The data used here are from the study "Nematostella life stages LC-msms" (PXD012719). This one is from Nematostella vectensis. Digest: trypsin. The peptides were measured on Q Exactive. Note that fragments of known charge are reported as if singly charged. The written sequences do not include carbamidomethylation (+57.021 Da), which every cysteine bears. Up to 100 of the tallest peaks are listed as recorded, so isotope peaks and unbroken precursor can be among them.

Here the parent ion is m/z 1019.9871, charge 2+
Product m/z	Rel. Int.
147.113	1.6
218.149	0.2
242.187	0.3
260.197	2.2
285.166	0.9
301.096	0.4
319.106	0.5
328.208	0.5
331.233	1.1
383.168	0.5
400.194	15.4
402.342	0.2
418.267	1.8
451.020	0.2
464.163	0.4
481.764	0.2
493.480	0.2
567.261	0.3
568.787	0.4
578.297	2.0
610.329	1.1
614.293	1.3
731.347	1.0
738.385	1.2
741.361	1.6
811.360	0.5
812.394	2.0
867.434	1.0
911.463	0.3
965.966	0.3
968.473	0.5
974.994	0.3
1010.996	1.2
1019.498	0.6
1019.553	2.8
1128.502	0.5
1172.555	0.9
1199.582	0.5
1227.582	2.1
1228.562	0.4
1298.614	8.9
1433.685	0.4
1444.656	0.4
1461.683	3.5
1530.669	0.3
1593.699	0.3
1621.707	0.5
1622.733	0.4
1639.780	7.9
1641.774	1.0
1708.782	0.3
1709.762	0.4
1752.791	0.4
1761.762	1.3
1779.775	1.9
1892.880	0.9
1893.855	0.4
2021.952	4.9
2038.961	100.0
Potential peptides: {"RQDPLQETCVAYCSALK": "very high"}
PTMs: only the fixed ones; Theoretical neutral mass: 2037.9612 Da; Error: -0.8 ppm; Bonds covered: 14 of 16; Protein: Phosphoglucomutase-2 (NEMVEDRAFT_v1g163252, A7RVP4); Residues: 214-230; Measured neutral mass: 2037.960 Da; Residues whose order the peaks leave open: R1-Q2, P4-L5
Fragment matches: 147.11 = y1, 242.19 = y2-H2O, 260.20 = y2, 285.17 = b2, 301.10 = int CSA-H2O, 319.11 = int CSA, 331.23 = y3, 383.17 = b3-NH3, 400.19 = b3, 418.27 = y4, 578.30 = y5, 610.33 = b5, 614.29 = b10(2+), 731.35 = b12(2+), 738.39 = b6, 741.36 = y6, 811.36 = b13(2+), 812.39 = y7, 867.43 = b7, 911.46 = y8, 968.47 = b8, 1011.00 = parent-H2O(2+), 1128.50 = b9, 1172.56 = y10, 1199.58 = a10, 1227.58 = b10, 1298.61 = b11, 1433.69 = a12, 1444.66 = b12-NH3, 1461.68 = b12, 1621.71 = b13, 1622.73 = y14-NH3, 1639.78 = y14, 1761.76 = b15-H2O, 1779.78 = b15, 1892.88 = b16, 2038.96 = parent